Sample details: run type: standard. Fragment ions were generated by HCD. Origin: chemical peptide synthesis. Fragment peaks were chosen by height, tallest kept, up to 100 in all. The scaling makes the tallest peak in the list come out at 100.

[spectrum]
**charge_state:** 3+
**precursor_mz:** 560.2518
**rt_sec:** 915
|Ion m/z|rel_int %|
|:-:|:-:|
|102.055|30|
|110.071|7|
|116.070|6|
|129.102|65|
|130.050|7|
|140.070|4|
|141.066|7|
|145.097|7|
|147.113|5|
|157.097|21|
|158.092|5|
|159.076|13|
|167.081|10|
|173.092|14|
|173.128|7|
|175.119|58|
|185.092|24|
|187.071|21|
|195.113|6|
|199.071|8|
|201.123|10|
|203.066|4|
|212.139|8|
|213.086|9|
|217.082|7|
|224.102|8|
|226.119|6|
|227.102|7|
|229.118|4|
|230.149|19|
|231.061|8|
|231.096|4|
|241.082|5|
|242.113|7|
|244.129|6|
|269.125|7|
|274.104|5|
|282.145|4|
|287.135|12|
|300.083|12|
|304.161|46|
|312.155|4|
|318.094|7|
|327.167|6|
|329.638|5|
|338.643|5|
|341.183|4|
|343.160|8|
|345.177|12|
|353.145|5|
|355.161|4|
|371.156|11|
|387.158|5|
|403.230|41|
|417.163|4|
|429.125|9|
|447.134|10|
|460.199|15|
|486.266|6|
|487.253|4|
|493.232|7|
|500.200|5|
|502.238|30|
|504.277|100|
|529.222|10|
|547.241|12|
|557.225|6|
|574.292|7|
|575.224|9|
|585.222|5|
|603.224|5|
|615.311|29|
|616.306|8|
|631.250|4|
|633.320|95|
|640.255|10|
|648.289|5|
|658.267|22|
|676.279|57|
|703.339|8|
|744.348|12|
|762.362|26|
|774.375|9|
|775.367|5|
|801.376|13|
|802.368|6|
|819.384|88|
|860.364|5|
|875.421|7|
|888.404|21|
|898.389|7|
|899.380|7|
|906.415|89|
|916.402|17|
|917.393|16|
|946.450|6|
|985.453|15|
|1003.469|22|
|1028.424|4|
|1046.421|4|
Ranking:
  TKDDSEPSGEETVER [firm, 98%]
Mass error: +0.4 ppm
Explained intensity: 80%
Bonds covered: 13 of 14
Ions assigned: 102.055 (imm(E)) | 157.097 (internal PS-CO) | 158.092 (y(1)-NH3) | 159.076 (internal GE-CO) | 167.081 (internal PS-H2O) | 173.092 (b(3) 2+) | 173.128 (internal TV-CO) | 175.119 (y(1)) | 185.092 (internal PS) | 187.071 (internal GE) | 199.071 (internal SE-H2O) | 201.123 (internal TV) | 203.066 (internal DS) | 212.139 (b(2)-H2O) | 213.086 (internal ET-H2O) | 217.082 (internal SE) | 224.102 (internal PSG-H2O) | 227.102 (internal EP) | 229.118 (internal VE) | 230.149 (b(2)) | 231.061 (internal DD) | 231.096 (internal ET) | 242.113 (internal PSG) | 244.129 (y(4)-NH3 2+) | 274.104 (internal SGE) | 287.135 (y(2)-NH3) | 300.083 (internal DDS-H2O) | 304.161 (y(2)) | 318.094 (internal DDS) | 327.167 (b(3)-H2O) | 329.638 (b(6)-H2O 2+) | 338.643 (b(6) 2+) | 345.177 (b(3)) | 371.156 (internal EPSG) | 403.230 (y(3)) | 417.163 (internal GEET) | 447.134 (internal DDSE) | 460.199 (b(4)) | 486.266 (y(4)-H2O) | 487.253 (y(4)-NH3) | 493.232 (y(9)-H2O 2+) | 500.200 (internal PSGEE) | 502.238 (y(9) 2+) | 504.277 (y(4)) | 529.222 (b(5)-H2O) | 547.241 (b(5)) | 615.311 (y(5)-H2O) | 633.320 (y(5)) | 658.267 (b(6)-H2O) | 676.279 (b(6)) | 744.348 (y(6)-H2O) | 762.362 (y(6)) | 801.376 (y(7)-H2O) | 819.384 (y(7)) | 860.364 (b(8)) | 888.404 (y(8)-H2O) | 899.380 (b(9)-H2O) | 906.415 (y(8)) | 917.393 (b(9)) | 985.453 (y(9)-H2O) | 1003.469 (y(9)) | 1028.424 (b(10)-H2O) | 1046.421 (b(10))